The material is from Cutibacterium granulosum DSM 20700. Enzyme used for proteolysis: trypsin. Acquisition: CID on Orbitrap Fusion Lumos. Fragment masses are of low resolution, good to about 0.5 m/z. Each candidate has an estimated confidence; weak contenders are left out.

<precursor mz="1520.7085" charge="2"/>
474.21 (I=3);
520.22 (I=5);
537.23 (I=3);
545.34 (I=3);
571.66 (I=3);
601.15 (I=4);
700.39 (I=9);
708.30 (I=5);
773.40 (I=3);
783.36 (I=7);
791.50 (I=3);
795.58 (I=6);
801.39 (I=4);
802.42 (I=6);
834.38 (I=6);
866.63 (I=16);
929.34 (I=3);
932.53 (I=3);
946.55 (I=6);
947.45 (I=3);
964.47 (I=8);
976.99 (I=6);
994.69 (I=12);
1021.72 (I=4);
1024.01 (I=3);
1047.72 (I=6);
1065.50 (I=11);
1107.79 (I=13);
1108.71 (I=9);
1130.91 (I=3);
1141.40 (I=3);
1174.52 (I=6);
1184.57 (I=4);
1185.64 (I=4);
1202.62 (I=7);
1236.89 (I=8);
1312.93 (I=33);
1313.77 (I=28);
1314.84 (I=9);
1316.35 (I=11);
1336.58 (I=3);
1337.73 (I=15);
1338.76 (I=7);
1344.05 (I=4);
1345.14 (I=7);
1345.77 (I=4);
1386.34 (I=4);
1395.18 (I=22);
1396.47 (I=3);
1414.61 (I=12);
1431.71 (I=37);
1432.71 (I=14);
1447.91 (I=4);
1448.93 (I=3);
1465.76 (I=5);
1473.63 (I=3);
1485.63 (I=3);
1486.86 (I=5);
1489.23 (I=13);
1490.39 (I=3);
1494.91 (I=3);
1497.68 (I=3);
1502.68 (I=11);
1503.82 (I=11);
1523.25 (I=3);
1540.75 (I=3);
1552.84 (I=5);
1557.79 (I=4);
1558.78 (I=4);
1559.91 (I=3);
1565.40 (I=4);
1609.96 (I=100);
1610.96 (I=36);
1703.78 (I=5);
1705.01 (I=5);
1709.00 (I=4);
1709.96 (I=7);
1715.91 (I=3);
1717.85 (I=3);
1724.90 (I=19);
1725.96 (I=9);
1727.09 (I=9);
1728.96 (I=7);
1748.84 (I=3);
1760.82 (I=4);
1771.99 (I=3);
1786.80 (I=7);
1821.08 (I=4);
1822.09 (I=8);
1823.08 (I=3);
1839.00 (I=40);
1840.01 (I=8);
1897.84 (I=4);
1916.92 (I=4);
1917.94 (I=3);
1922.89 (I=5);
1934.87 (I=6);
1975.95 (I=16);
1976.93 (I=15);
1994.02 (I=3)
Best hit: HDVNAYTYTHNDGSQTELQASYASVLR (near certain, 99%)
Modifications: none
Theoretical neutral mass: 3039.3959 Da
Precursor mass error: +2.2 ppm
Backbone bonds with an ion: 19 of 26
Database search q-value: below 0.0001
Precursor neutral mass: 3039.402 Da
Annotated peaks: 474.21: y4, 545.34: y5, 708.30: y6, 795.58: y7, 866.63: y8, 994.69: y9, 1107.79: y10, 1236.89: y11, 1337.73: y12, 1465.76: y13, 1552.84: y14, 1609.96: y15, 1724.90: y16, 1839.00: y17, 1975.95: y18, 537.23: b5, 700.39: b6, 801.39: b7, 964.47: b8, 1065.50: b9, 1202.62: b10, 1431.71: b12, 1703.78: b15, 1447.91: y13-18, 1821.08: y17-18, 1822.09: y17-17, 520.22: b5-17, 783.36: b7-18, 946.55: b8-18, 1184.57: b10-18, 1414.61: b12-17, 1557.79: b14-18, 1558.78: b14-17, 1786.80: b16-18, 1916.92: b17-17, 773.40: a7, 1108.71: y10+i, 1338.76: y12+i, 1432.71: b12+i, 1559.91: b14-17+i, 1610.96: y15+i, 1725.96: y16+i, 1823.08: y17-17+i, 1840.01: y17+i, 1917.94: b17-17+i, 1976.93: y18+i